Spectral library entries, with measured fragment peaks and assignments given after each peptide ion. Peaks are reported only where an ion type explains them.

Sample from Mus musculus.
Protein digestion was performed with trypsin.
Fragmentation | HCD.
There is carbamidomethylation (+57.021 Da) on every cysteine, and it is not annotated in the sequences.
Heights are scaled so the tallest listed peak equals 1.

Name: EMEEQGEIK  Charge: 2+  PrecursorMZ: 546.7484
picco 102.055: 0.63 <a1>
picco 104.053: 0.16 <immonium M>
picco 129.102: 0.97 <y1-H2O>
picco 130.086: 0.58 <y1-NH3>
picco 147.113: 1.00 <y1>
picco 187.071: 0.11 <internal GE>
picco 233.096: 0.38 <a2>
picco 243.079: 0.18 <b2-H2O>
picco 260.197: 0.70 <y2>
picco 297.119: 0.10 <internal EQG-H2O>
picco 315.129: 0.18 <internal EQG>
picco 446.260: 0.20 <y4>
picco 557.293: 0.40 <y5-NH3>
picco 703.365: 0.32 <y6>
picco 832.401: 0.17 <y7>
picco 963.445: 0.10 <y8>
Estimated probability: 99%

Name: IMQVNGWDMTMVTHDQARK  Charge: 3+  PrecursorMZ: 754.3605
picco 101.072: 0.68 <immonium Q>
picco 104.053: 0.53 <immonium M>
picco 110.072: 0.20 <immonium H>
picco 129.103: 0.43 <y1-H2O>
picco 130.087: 0.12 <y1-NH3>
picco 147.113: 0.14 <y1>
picco 159.092: 0.54 <immonium W>
picco 200.140: 0.31 <internal QV-CO>
picco 217.137: 1.00 <a2>
picco 228.135: 0.14 <internal QV>
picco 245.132: 0.37 <b2>
picco 260.107: 0.44 <internal MQ>
picco 302.115: 0.11 <internal WD>
picco 359.135: 0.15 <internal GWD>
picco 373.191: 0.37 <b3>
picco 473.179: 0.15 <internal NGWD>
picco 502.311: 0.42 <y4>
picco 617.339: 0.19 <y5>
picco 626.301: 0.10 <b6-NH3>
picco 659.324: 0.15 <y11^2>
picco 716.838: 0.15 <y12^2>
picco 838.384: 0.15 <y14^2>
picco 855.444: 0.64 <y7>
picco 895.412: 0.16 <y15^2>
picco 954.513: 0.42 <y8>
picco 1085.557: 0.20 <y9>
picco 1186.601: 0.20 <y10>
picco 1317.646: 0.13 <y11>
picco 1432.668: 0.16 <y12>
Estimated probability: 99%